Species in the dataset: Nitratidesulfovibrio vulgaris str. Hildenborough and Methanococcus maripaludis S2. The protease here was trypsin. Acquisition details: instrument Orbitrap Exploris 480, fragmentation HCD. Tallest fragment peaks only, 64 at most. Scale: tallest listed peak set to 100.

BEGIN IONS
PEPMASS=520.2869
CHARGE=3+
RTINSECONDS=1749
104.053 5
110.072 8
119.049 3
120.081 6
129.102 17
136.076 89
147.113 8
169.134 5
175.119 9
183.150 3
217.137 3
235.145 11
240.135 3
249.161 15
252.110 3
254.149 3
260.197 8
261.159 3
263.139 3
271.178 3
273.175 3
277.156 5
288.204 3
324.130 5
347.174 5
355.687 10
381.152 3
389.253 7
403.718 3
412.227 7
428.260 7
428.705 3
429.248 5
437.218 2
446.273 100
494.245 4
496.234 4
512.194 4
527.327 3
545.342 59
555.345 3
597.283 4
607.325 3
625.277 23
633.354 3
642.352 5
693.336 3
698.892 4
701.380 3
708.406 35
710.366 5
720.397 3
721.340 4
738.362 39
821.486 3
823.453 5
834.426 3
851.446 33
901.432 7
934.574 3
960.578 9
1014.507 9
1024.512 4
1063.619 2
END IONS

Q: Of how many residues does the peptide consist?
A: Residue count: 13.

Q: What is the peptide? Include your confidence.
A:
  LMNHELLYVGTLR - 99%

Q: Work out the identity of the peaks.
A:
y4 446.27
immonium Y 136.08
y5 545.34
b6 738.36
y6 708.41
b7 851.45
b5 625.28
int. LY-28 249.16
int. YV-28 235.15
y1 175.12
b8 1014.51
immonium H 110.07
y3 389.25
y4-18 428.26
a6 710.37
int. LY 277.16
immonium M 104.05
y4-17 429.25
a7 823.45
a5 597.28
b6-17 721.34
int. MNHE 512.19
b4 496.23
y7 821.49
int. YV 263.14
y5^2 273.18
y8 934.57
int. NHE 381.15
b7-17 834.43
y2 288.20
int. NH 252.11
y2-17 271.18
a2 217.14
y5-18 527.33
y9 1063.62

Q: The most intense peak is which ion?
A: Peak m/z 446.273 -> y4: the last 4 residues (GTLR), charge 1+.

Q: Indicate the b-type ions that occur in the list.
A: b4, b5, b6, b7 and b8.